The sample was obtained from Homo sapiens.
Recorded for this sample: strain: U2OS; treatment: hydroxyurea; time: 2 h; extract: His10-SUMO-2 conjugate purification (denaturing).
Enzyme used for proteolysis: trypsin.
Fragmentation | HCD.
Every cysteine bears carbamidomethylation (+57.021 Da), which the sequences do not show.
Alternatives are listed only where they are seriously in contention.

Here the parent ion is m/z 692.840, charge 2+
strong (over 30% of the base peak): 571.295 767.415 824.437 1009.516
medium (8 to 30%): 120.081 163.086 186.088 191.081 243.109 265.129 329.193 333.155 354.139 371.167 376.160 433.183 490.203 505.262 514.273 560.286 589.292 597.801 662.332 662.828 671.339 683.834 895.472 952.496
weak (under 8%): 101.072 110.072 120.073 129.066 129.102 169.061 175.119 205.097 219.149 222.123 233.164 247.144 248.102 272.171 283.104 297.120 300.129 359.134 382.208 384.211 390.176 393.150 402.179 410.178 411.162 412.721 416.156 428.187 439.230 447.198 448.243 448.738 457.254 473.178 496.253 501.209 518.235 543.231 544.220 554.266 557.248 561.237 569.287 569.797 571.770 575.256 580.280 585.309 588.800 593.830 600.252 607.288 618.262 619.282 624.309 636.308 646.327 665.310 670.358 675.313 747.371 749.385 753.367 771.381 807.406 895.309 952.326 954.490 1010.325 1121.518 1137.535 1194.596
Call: [Carbamyl]-FGQGGAGPVGGQGPR (99%)
Modified residues: carbamylation on the N-terminus | Calculated monoisotopic mass: 1383.6644 Da | Intensity explained: 73% | Protein's organism: Homo sapiens | Precursor neutral mass: 1383.665 Da | Order not fixed by the main ion series: none
Peak labels:
y1 175.119
y2 272.171
y3 329.193
y4 457.254
y5 514.273
y6 571.295
y7 670.358
y8 767.415
y8^2+ 384.211
y9 824.437
y9^2+ 412.721
y10 895.472
y10^2+ 448.243
y11 952.496
y12 1009.516
y12^2+ 505.262
y13^2+ 569.287
y14 1194.596
y14^2+ 597.801
b1 191.081
b2 248.102
b3 376.160
b4 433.183
b5 490.203
b6 561.237
b7 618.262
y6-17 554.266
y9-17 807.406
y14-17^2+ 589.292
b3-17 359.134
b4-17 416.156
b5-17 473.178
b6-18 543.231
b6-17 544.220
b7-18 600.252
a1 163.086
parent-18^2+ 683.834
internal GA 129.066
internal GQ 186.088
internal GQG 243.109
internal GQGG 300.129
internal PVGGQ 439.230
internal PVGGQG 496.253
imm(Q) 101.072
imm(F) 120.081